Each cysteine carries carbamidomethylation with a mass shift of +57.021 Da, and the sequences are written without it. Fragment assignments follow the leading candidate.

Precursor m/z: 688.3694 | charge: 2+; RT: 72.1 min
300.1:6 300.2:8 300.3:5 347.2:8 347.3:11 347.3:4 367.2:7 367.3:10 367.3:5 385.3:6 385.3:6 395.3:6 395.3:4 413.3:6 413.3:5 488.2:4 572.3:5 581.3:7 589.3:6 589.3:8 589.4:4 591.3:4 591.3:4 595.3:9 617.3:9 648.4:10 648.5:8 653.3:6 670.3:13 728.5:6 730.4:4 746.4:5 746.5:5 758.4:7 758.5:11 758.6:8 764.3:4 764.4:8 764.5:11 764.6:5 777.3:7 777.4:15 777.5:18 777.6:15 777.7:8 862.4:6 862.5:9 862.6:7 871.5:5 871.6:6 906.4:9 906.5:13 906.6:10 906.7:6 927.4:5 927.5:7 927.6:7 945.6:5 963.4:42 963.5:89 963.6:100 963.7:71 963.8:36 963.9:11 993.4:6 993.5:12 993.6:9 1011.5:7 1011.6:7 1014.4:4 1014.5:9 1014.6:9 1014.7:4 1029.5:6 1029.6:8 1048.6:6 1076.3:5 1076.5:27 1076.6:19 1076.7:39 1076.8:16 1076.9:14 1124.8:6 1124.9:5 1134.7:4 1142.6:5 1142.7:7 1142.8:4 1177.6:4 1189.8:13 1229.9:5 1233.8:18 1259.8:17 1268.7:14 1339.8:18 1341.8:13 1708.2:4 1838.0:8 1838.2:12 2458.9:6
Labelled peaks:
ion	m/z
b3	300.2
y3	347.3
a4	385.3
b4-H2O	395.3
b4	413.3
b6-H2O	581.3
y11++	595.3
y6	648.4
b7	728.5
y7	777.5
y8	906.5
y9-H2O	945.6
y9	963.6
b10-H2O	1011.6
b10	1029.6
y10	1076.7
b11-H2O	1124.8
b11	1142.7
y11	1189.8
Putative peptide: EGLIGEESTILSK (confidence 99%)
Molecular formula: C59H102N14O23
From protein: L-cystine uptake protein TcyP (TS59_1134, A0AAE2EIH7)
Termini: one end was not made by the enzyme
Order taken from the database: E1-G2, S8-I10, S12-K13

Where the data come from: The study covers Mycoplasmoides genitalium G37 and Mycoplasma mycoides subsp. capri str. GM12. Conditions of this sample: strain: JCVI-Syn3A; material: membrane-enriched cell fraction; genotype: synthetic minimal genome; medium: SP4 medium with 3 mg/mL maltose; time: stationary phase; extract: trypsin/Lys-C digest, C18 cleanup. The peptides result from digestion with trypsin. Spectra from LTQ Orbitrap Velos Pro. The fragment scans are low resolution (about ±0.5 m/z).